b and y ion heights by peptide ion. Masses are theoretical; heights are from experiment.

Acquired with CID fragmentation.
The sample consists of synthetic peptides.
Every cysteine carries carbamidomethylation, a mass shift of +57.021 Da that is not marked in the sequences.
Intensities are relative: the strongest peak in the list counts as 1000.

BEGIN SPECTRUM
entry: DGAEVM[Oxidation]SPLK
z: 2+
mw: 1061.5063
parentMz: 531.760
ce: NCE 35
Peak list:
173.056 63 b2;
244.093 124 b3;
260.197 17 y2;
296.162 6 y5++;
357.250 125 y3;
373.135 253 b4;
410.218 30 y7++;
444.282 453 y4;
445.736 263 y8++;
472.204 264 b5;
474.247 47 y9++;
591.317 918 y5;
619.239 154 b6;
690.385 1000 y6;
706.271 50 b7;
803.324 10 b8;
819.428 496 y7;
890.465 66 y8;
916.408 81 b9;
947.487 38 y9
END SPECTRUM

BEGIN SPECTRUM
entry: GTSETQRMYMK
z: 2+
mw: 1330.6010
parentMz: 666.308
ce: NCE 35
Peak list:
246.108 8 b3;
278.153 312 y2;
364.683 6 y5++;
375.151 23 b4;
428.712 31 y6++;
441.217 244 y3;
446.203 40 b8++;
476.199 29 b5;
479.236 228 y7++;
527.735 94 b9++;
543.757 93 y8++;
572.257 167 y4;
587.273 688 y9++;
593.255 68 b10++;
604.257 34 b6;
637.797 59 y10++;
728.358 157 y5;
760.358 218 b7;
856.417 164 y6;
891.399 337 b8;
957.464 272 y7;
1054.462 1000 b9;
1086.507 52 y8;
1173.539 79 y9;
1185.503 941 b10
END SPECTRUM

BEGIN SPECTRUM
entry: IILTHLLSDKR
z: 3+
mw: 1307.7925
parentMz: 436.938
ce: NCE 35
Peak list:
152.111 25 y2++;
175.119 77 y1;
209.624 15 y3++;
227.175 917 b2;
253.140 23 y4++;
303.214 721 y2;
309.682 15 y5++;
340.259 79 b3;
346.229 33 b6++;
366.224 50 y6++;
402.771 37 b7++;
418.241 43 y3;
441.307 5 b4;
446.287 1 b8++;
503.800 112 b9++;
505.273 145 y4;
567.848 8 b10++;
578.366 71 b5;
598.362 1000 y10++;
618.357 111 y5;
691.450 45 b6;
731.441 37 y6;
804.534 17 b7;
868.500 8 y7;
891.566 2 b8;
969.548 1 y8;
1006.593 30 b9
END SPECTRUM

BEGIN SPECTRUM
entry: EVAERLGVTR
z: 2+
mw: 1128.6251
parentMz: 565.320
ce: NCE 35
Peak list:
175.119 111 y1;
229.118 29 b2;
273.174 2 y5++;
276.167 76 y2;
293.153 1 b5++;
300.155 12 b3;
349.695 2 b6++;
351.224 497 y6++;
375.235 34 y3;
378.206 3 b7++;
415.746 38 y7++;
429.198 14 b4;
432.257 280 y4;
451.264 89 y8++;
478.264 1 b9++;
500.799 1000 y9++;
545.341 322 y5;
585.299 73 b5;
698.383 41 b6;
701.442 13 y6;
755.405 27 b7;
830.484 5 y7;
854.473 77 b8;
901.521 10 y8;
955.521 139 b9;
1000.590 1 y9
END SPECTRUM

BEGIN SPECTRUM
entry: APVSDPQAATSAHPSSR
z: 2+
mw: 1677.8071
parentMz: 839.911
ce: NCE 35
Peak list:
262.151 7 y2;
268.166 16 b3;
349.183 17 y3;
355.198 5 b4;
446.236 376 y4;
470.225 260 b5;
492.746 6 y10++;
556.776 8 y11++;
567.277 6 b6;
583.295 187 y5;
605.302 387 y12++;
654.332 78 y6;
662.816 27 y13++;
695.336 41 b7;
706.332 136 y14++;
741.364 115 y7;
755.866 53 y15++;
766.373 73 b8;
804.392 51 y16++;
842.411 9 y8;
913.449 161 y9;
938.458 32 b10;
984.486 137 y10;
1025.490 28 b11;
1096.527 69 b12;
1112.544 19 y11;
1209.597 1000 y12;
1233.586 469 b13;
1324.624 47 y13;
1330.639 9 b14;
1411.656 85 y14;
1417.671 3 b15;
1504.703 11 b16
END SPECTRUM

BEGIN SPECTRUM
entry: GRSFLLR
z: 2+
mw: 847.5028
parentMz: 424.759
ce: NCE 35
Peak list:
175.119 546 y1;
214.130 113 b2;
281.161 9 b5++;
288.203 136 y2;
301.162 199 b3;
318.197 17 y5++;
337.703 14 b6++;
396.248 256 y6++;
401.287 199 y3;
448.230 66 b4;
548.355 240 y4;
561.314 493 b5;
635.388 856 y5;
674.398 1000 b6
END SPECTRUM

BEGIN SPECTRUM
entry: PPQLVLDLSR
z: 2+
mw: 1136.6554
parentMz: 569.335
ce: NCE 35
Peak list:
175.119 25 y1;
195.113 23 b2;
262.151 35 y2;
302.177 2 y5++;
323.171 78 b3;
351.711 3 y6++;
375.235 600 y3;
408.253 52 y7++;
436.255 96 b4;
472.282 33 y8++;
490.262 165 y4;
520.809 1000 y9++;
535.324 123 b5;
603.346 312 y5;
648.408 52 b6;
702.414 321 y6;
763.435 536 b7;
815.499 374 y7;
876.519 18 b8;
943.557 156 y8;
963.551 20 b9;
1040.610 155 y9
END SPECTRUM

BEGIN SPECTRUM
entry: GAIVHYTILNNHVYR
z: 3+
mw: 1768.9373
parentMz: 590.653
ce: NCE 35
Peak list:
175.119 61 y1;
219.129 33 y3++;
242.150 129 b3;
287.658 69 y4++;
321.174 36 b6++;
338.182 99 y2;
341.218 74 b4;
344.680 36 y5++;
401.701 60 y6++;
428.240 30 b8++;
437.251 172 y3;
458.243 121 y7++;
478.277 184 b5;
484.782 36 b9++;
514.785 105 y8++;
541.803 52 b10++;
565.309 165 y9++;
574.310 218 y4;
598.825 9 b11++;
641.341 81 b6;
646.841 596 y10++;
667.354 122 b12++;
688.353 78 y5;
715.370 1000 y11++;
716.888 119 b13++;
742.388 61 b7;
764.905 354 y12++;
798.420 56 b14++;
802.395 128 y6;
821.447 129 y13++;
855.472 97 b8;
915.480 70 y7;
968.556 48 b9;
1028.564 30 y8;
1082.599 22 b10;
1129.611 57 y9;
1196.642 20 b11;
1292.675 25 y10
END SPECTRUM

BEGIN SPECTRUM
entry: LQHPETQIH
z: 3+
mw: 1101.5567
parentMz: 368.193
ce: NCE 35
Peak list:
156.077 235 y1;
190.108 8 b3++;
199.113 26 y3++;
242.150 32 b2;
269.161 32 y2;
303.156 115 b5++;
353.680 374 b6++;
362.685 1000 y6++;
379.209 403 b3;
397.219 18 y3;
417.709 55 b7++;
431.214 350 y7++;
474.251 26 b8++;
476.262 4 b4;
495.244 267 y8++;
498.267 208 y4;
605.304 8 b5;
627.310 20 y5;
706.352 16 b6;
724.362 102 y6;
834.410 47 b7
END SPECTRUM

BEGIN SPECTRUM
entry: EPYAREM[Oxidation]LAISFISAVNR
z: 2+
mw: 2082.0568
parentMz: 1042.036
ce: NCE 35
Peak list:
388.230 6 y3;
390.166 1 b3;
459.267 7 y4;
461.203 6 b4;
539.255 3 b9++;
539.306 3 y10++;
546.299 21 y5;
595.797 9 b10++;
617.304 20 b5;
639.313 3 b11++;
659.383 11 y6;
669.366 4 y12++;
746.347 19 b6;
769.390 6 b13++;
806.452 26 y7;
811.938 12 y14++;
812.906 7 b14++;
847.456 22 y15++;
848.424 14 b15++;
893.382 56 b7;
893.484 56 y8;
928.988 95 y16++;
977.514 1000 y17++;
1006.466 45 b8;
1006.568 45 y9;
1077.503 35 b9;
1077.605 35 y10;
1190.587 39 b10;
1190.689 39 y11;
1277.620 4 b11;
1337.725 22 y12;
1424.688 4 b12;
1466.767 18 y13;
1537.772 12 b13;
1622.868 1 y14;
1624.804 2 b14;
1693.905 2 y15;
1695.841 1 b15;
1794.909 5 b16;
1856.969 1 y16;
1908.952 10 b17
END SPECTRUM